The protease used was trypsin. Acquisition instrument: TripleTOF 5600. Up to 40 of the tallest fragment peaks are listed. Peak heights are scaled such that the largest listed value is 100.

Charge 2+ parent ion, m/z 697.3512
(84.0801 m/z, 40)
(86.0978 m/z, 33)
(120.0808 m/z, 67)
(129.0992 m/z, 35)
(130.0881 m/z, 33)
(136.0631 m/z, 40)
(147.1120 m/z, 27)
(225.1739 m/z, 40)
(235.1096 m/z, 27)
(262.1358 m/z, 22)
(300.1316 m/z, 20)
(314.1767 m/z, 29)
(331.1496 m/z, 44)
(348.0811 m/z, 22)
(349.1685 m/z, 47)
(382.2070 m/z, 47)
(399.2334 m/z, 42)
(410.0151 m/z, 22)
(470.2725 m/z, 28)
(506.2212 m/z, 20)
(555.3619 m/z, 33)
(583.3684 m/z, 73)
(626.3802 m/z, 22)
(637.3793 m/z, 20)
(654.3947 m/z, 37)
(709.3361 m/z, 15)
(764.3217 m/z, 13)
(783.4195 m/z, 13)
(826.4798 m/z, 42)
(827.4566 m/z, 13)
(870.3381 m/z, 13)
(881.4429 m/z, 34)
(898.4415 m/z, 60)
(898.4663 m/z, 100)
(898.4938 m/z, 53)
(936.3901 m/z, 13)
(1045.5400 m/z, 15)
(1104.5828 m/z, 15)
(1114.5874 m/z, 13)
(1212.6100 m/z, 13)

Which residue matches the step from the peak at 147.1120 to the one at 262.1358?
Peak-to-peak difference 115.0238; matches aspartate (D), residue mass 115.0269.

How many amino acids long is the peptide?
The peptide has 12 residues.

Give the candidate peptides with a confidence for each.
1. RIEALAEDFSDK (confidence 0.99)

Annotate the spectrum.
- y1, 147.1120
- y2, 262.1358
- y3, 349.1685
- b3, 399.2334
- b4, 470.2725
- b6, 654.3947
- b8, 898.4663
- b9, 1045.5400
- y1-NH3, 130.0881
- b3-NH3, 382.2070
- b6-NH3, 637.3793
- b8-NH3, 881.4429
- int FS, 235.1096
- imm K-NH3, 84.0801
- imm L/I, 86.0978
- imm F, 120.0808

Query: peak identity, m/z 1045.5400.
The annotation at m/z 1045.5400 is b9, which stands for the first 9 residues (RIEALAEDF), charge 1+.

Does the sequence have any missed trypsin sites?
Missed cleavages: 1; C-terminal to R1.

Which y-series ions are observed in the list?
y1, y2 and y3.

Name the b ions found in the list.
b3, b4, b6, b8 and b9.